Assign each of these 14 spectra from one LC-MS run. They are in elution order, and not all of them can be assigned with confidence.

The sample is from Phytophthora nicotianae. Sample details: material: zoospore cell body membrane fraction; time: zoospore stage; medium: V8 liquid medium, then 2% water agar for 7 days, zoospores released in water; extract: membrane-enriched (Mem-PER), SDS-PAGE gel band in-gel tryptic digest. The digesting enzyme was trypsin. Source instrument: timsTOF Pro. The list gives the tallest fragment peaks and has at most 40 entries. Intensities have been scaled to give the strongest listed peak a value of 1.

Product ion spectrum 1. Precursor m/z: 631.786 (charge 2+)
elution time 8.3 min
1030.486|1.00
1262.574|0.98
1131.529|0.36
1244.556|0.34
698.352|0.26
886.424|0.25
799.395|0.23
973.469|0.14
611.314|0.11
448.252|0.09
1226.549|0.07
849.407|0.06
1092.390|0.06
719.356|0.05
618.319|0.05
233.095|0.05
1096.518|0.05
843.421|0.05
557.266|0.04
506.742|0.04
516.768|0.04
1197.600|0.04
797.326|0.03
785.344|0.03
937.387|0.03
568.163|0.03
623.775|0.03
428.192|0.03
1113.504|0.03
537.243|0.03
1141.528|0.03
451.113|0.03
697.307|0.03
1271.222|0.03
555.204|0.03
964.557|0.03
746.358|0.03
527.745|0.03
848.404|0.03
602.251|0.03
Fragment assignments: 448.25 (y4), 611.31 (y5 +Y), 698.35 (y6 +S), 799.40 (y7 +T), 886.42 (y8 +S), 973.47 (y9 +S), 1030.49 (y10 +G), 1131.53 (y11 +T), 233.10 (b2 +MT), 506.74 (y10-H2O++), 1113.50 (y11-H2O), 557.27 (y11-H2O++), 797.33 (b8-H2O), 1262.57 (p)
Rank 1: MTGSSTSYTATR
Match confidence: 99%
Modified residues: none; Observed mass: 1261.557 Da

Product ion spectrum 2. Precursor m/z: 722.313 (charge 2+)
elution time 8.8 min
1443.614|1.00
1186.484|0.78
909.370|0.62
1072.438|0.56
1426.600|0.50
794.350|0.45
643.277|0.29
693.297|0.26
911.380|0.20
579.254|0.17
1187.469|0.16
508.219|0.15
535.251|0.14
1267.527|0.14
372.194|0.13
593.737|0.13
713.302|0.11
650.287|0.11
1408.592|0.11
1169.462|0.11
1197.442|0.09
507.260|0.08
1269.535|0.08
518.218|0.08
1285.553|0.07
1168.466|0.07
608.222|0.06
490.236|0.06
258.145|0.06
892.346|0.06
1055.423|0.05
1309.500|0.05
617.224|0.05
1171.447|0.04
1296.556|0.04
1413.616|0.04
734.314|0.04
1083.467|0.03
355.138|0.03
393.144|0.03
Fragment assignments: 508.22 (y4), 579.25 (y5 +A), 693.30 (y6 +N), 794.35 (y7 +T), 909.37 (y8 +D), 1072.44 (y9 +Y), 1186.48 (y10 +N), 593.74 (y10++), 1285.55 (y11 +V), 643.28 (y11++), 258.15 (b3 +SAV), 372.19 (b4 +N), 535.25 (b5 +Y), 650.29 (b6 +D), 892.35 (y8-NH3), 1055.42 (y9-NH3), 1168.47 (y10-H2O), 1169.46 (y10-NH3), 1267.53 (y11-H2O), 518.22 (b5-NH3), 507.26 (a5), 713.30 (p-H2O++), 1443.61 (p), 393.14 (int. NYD)
Rank 1: SAVNYDTNANSC(+57.02)K
Match confidence: 99%
Modified residues: carbamidomethylation on C12; Observed mass: 1442.611 Da

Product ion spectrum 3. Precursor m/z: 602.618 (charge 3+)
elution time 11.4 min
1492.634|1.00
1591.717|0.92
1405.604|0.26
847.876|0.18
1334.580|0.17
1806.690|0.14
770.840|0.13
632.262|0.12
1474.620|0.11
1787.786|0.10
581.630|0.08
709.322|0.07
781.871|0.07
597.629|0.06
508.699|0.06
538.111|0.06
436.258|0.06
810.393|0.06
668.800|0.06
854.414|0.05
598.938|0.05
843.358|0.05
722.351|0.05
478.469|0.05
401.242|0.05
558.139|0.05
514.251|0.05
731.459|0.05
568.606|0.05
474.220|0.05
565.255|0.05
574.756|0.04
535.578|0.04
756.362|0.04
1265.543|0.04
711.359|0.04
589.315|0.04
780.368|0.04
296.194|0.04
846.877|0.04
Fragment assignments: 709.32 (y6), 780.37 (y7 +A), 574.76 (y11++), 632.26 (y12++ +D), 1334.58 (y13 +A), 1405.60 (y14 +A), 1492.63 (y15 +S), 1591.72 (y16 +V), 846.88 (y17++ +T), 401.24 (b4), 1474.62 (y15-H2O), 296.19 (b3-H2O), 770.84 (b16-H2O++)
Rank 1: LTVSAADGSSHAC(+57.02)VSDTK
Match confidence: 99%
Modified residues: carbamidomethylation on C13; Observed mass: 1804.832 Da

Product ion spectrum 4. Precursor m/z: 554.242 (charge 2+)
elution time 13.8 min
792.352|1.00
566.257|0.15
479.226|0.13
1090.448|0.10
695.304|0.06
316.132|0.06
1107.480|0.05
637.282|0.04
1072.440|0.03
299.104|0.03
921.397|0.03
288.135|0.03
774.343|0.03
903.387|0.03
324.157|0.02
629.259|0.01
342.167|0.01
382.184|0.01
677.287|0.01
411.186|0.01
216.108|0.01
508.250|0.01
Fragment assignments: 479.23 (y4), 566.26 (y5 +S), 695.30 (y6 +E), 792.35 (y7 +P), 921.40 (y8 +E), 316.13 (b2 +WE), 629.26 (b5 +PES), 677.29 (y6-H2O), 774.34 (y7-H2O), 903.39 (y8-H2O), 288.14 (a2), 1107.48 (p), 324.16 (int. PPE), 411.19 (int. PESP), 637.28 (int. PESPPE)
Rank 1: WEPESPPEH
Match confidence: 99%
Modified residues: none; Observed mass: 1106.469 Da

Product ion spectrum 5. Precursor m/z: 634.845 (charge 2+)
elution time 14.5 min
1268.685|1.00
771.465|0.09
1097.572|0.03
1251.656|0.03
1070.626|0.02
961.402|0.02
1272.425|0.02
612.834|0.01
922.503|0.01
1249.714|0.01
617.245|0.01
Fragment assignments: 771.47 (y7), 1070.63 (y10 +GNK), 922.50 (b9), 1268.69 (p)
Rank 1: TN(-17.03)GNKPLTLAEK
Match confidence: 35%
Observed mass: 1267.675 Da

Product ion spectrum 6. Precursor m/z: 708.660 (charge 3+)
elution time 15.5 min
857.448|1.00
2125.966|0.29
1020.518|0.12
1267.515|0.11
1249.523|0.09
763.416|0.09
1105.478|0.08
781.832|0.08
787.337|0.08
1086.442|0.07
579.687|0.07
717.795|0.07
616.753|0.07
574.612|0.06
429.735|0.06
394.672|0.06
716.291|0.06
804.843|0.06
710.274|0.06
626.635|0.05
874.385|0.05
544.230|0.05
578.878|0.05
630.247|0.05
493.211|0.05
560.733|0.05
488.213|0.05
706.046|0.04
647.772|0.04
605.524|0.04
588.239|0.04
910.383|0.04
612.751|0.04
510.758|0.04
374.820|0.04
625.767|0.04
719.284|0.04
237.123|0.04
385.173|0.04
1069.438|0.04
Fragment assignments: 857.45 (y8), 1020.52 (y9 +Y), 510.76 (y9++), 588.24 (b5), 716.29 (b7 +AG), 787.34 (b8 +A), 874.39 (b9 +S), 1267.52 (b12 +ETY), 385.17 (b8-H2O++), 493.21 (b10-H2O++), 1086.44 (b11-H2O), 1249.52 (b12-H2O), 781.83 (b15-H2O++), 910.38 (b18-NH3++)
Rank 1: FHSTDAGASETYPSEAGQIR
Match confidence: 90%
Modified residues: none; Observed mass: 2122.958 Da

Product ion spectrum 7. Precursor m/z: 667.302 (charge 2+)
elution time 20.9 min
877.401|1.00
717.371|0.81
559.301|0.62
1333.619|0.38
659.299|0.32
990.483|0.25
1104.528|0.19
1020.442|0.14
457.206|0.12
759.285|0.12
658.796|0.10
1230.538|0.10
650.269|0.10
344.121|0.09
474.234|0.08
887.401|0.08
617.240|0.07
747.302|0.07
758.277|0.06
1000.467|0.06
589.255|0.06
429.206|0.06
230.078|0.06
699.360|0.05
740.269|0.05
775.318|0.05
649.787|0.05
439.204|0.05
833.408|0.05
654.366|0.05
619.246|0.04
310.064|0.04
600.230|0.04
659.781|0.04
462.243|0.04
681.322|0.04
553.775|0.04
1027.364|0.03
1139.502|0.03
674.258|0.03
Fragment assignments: 462.24 (y3 +WTR), 559.30 (y4 +P), 717.37 (y6 +GT), 877.40 (y7 +C(+57.02)), 439.20 (y7++), 990.48 (y8 +L), 1104.53 (y9 +N), 230.08 (b2 +ND), 344.12 (b3 +N), 457.21 (b4 +L), 617.24 (b5 +C(+57.02)), 674.26 (b6 +G), 699.36 (y6-H2O), 758.28 (b7-NH3), 658.80 (p-NH3++)
Rank 1: NDNLC(+57.02)GTPWTR
Match confidence: 99%
Modified residues: carbamidomethylation on C5; Observed mass: 1332.589 Da

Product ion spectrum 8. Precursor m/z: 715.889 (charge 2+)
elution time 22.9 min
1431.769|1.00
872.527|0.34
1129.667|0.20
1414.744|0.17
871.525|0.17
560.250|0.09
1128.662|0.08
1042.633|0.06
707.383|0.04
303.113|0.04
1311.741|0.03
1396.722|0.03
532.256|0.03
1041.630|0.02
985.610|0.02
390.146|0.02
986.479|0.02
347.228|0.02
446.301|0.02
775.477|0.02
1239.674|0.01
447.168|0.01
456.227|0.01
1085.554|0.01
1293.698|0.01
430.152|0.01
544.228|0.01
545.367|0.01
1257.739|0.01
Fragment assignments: 347.23 (y3 +TVK), 446.30 (y4 +V), 545.37 (y5 +V), 871.53 (y8 +PTQ), 1041.63 (y10 +GL), 1128.66 (y11 +S), 303.11 (b2 +C(+71.04)Q), 390.15 (b3 +S), 447.17 (b4 +G), 560.25 (b5 +L), 532.26 (a5), 707.38 (p-NH3++)
Rank 1: C(+71.04)QSGLPTQVVTVK
Match confidence: 75%
Observed mass: 1429.763 Da

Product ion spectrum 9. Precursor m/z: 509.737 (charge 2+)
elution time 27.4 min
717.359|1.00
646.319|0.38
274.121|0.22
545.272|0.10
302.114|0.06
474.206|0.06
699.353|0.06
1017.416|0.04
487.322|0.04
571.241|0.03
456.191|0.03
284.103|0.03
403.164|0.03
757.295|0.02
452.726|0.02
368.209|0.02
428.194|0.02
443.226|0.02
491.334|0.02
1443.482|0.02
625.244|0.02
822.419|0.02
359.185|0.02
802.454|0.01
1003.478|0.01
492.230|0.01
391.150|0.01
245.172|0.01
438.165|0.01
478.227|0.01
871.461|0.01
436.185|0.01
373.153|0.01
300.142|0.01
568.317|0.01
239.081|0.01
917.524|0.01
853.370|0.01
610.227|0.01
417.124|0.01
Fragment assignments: 545.27 (y4), 646.32 (y5 +T), 717.36 (y6 +A), 359.19 (y6++), 302.11 (b2 +DW), 373.15 (b3 +A), 474.21 (b4 +T), 699.35 (y6-H2O), 284.10 (b2-H2O), 456.19 (b4-H2O), 757.30 (b6-H2O), 274.12 (a2), 403.16 (int. TWD)
Rank 1: DWATWDPK
Match confidence: 65%
Observed mass: 1017.459 Da

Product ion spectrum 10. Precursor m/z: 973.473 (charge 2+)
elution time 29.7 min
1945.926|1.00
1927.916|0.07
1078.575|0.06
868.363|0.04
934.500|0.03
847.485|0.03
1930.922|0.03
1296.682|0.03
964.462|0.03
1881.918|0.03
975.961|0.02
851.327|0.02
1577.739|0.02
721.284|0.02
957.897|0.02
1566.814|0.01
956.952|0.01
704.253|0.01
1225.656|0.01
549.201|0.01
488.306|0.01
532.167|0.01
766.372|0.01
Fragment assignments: 488.31 (y4), 847.49 (y7 +PYV), 1078.58 (y10 +GSS), 1225.66 (y11 +F), 1296.68 (y12 +A), 549.20 (b5), 721.28 (b7 +TA), 868.36 (b8 +F), 532.17 (b5-NH3), 704.25 (b7-NH3), 851.33 (b8-NH3), 964.46 (p-H2O++), 1945.93 (p)
Rank 1: QSDM(+15.99)ATAFGSSPYVIVEK
Match confidence: 90%
Modified residues: oxidation on M4; Observed mass: 1944.931 Da

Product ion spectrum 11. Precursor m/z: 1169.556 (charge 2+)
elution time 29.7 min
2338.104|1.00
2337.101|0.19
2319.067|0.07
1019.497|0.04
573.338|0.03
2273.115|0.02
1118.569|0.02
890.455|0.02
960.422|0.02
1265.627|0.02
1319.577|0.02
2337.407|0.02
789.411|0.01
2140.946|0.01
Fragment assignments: 573.34 (y5), 789.41 (y7 +TD), 890.46 (y8 +T), 1019.50 (y9 +E), 1118.57 (y10 +V), 1265.63 (y11 +M(+15.99)), 960.42 (b9), 2338.10 (p)
Rank 1: VVETSEGEQ(+0.98)LM(+15.99)VETTDGDIIR
Match confidence: 65%
Alternatives: VVETSEGEQLM(+15.99)VETTDGDIIR as its M+1 isotope [15%]
Deamidation and a 13C precursor both add about 1 Da.
Observed mass: 2337.097 Da

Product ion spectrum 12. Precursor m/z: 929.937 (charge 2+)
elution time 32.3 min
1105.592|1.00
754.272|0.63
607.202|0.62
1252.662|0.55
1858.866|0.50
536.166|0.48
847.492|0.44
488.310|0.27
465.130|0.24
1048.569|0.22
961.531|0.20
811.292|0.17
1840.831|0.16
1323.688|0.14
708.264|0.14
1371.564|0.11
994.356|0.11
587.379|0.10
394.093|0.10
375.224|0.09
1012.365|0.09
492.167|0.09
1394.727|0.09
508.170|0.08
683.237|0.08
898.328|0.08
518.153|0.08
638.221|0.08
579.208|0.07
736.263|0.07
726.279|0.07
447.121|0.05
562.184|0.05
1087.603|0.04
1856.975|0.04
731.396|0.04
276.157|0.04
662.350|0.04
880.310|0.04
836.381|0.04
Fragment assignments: 276.16 (y2 +EK), 375.22 (y3 +V), 488.31 (y4 +I), 587.38 (y5 +V), 847.49 (y7 +PY), 961.53 (y8 +N), 1048.57 (y9 +S), 1105.59 (y10 +G), 1252.66 (y11 +F), 1323.69 (y12 +A), 662.35 (y12++), 1394.73 (y13 +A), 394.09 (b3 +DDM(+31.99)), 465.13 (b4 +A), 536.17 (b5 +A), 607.20 (b6 +A), 754.27 (b7 +F), 811.29 (b8 +G), 898.33 (b9 +S), 1012.37 (b10 +N), 1371.56 (b13 +PYV), 447.12 (b4-H2O), 518.15 (b5-H2O), 736.26 (b7-H2O), 880.31 (b9-H2O), 994.36 (b10-H2O), 508.17 (a5), 579.21 (a6), 726.28 (a7), 1858.87 (p)
Rank 1: DDM(+31.99)AAAFGSNPYVIVEK
Match confidence: 85%
Modified residues: dioxidation on M3; Observed mass: 1857.859 Da

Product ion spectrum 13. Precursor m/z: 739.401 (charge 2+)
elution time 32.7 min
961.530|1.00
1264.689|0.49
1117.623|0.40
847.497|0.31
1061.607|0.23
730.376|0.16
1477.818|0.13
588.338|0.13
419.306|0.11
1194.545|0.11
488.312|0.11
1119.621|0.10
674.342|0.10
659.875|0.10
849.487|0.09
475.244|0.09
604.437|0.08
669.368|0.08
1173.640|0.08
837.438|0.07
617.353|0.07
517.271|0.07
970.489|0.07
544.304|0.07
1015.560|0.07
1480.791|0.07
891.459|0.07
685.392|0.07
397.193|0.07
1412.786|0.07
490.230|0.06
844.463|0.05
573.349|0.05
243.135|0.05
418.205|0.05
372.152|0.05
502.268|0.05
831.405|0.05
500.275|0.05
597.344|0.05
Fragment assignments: 488.31 (y4), 847.50 (y7 +PYV), 961.53 (y8 +N), 1117.62 (y10 +GV), 1264.69 (y11 +F), 418.21 (b5), 517.27 (b6 +V)
Rank 1: AAAFGVNPYVIVEK
Match confidence: 90%
Modified residues: none; Observed mass: 1476.787 Da

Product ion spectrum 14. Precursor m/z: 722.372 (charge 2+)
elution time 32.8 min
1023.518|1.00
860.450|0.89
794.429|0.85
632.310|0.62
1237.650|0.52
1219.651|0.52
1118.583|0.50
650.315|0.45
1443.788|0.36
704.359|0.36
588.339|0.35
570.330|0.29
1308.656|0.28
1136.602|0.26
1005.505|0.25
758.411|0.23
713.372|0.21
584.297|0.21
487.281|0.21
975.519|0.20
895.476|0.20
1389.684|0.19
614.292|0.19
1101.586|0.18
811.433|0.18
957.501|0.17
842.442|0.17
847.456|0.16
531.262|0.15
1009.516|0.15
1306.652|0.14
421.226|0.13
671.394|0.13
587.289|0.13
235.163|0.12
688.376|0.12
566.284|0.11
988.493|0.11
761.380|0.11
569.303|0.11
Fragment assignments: 421.23 (y4), 584.30 (y5 +Y), 794.43 (y7 +PL), 895.48 (y8 +T), 650.32 (b7), 860.45 (b9 +PL), 1023.52 (b10 +Y), 1136.60 (b11 +L), 1237.65 (b12 +T), 566.28 (y5-H2O), 531.26 (b6-H2O), 632.31 (b7-H2O), 842.44 (b9-H2O), 1005.51 (b10-H2O), 1118.58 (b11-H2O), 1219.65 (b12-H2O), 1306.65 (b13-H2O), 713.37 (p-H2O++), 588.34 (int. PLYLT)
Rank 1: VYGAGTTPLYLTST
Match confidence: 90%
Modified residues: none; Observed mass: 1442.729 Da